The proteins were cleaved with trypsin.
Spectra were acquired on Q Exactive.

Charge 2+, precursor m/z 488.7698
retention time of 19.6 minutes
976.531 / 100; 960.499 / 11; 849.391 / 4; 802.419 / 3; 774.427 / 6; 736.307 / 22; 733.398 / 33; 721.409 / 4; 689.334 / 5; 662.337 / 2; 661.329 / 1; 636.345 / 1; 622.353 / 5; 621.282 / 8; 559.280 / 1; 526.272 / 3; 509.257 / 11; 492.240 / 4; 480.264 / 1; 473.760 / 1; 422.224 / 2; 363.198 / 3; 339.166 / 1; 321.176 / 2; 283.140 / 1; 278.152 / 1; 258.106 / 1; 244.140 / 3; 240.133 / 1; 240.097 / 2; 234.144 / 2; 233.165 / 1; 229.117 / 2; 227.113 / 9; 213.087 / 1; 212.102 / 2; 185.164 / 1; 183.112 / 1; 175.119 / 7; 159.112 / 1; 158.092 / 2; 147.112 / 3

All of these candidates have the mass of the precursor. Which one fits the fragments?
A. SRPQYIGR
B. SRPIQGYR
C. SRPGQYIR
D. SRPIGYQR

Choose C, SRPGQYIR. In terms of matched b and y ions, the counts are 5 for A, 5 for B, 7 for C and 5 for D.

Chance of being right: 99%
Peak assignments: parent at 976.531 | y_6 at 733.398 | b_2-17 at 227.113 | y_1 at 175.119 | a_7 at 774.427 | b_6 at 689.334 | b_7 at 802.419 | b_2 at 244.140 | b_5 at 526.272 | y_1-17 at 158.092 | y_5 at 636.345 | PGQ internal at 283.140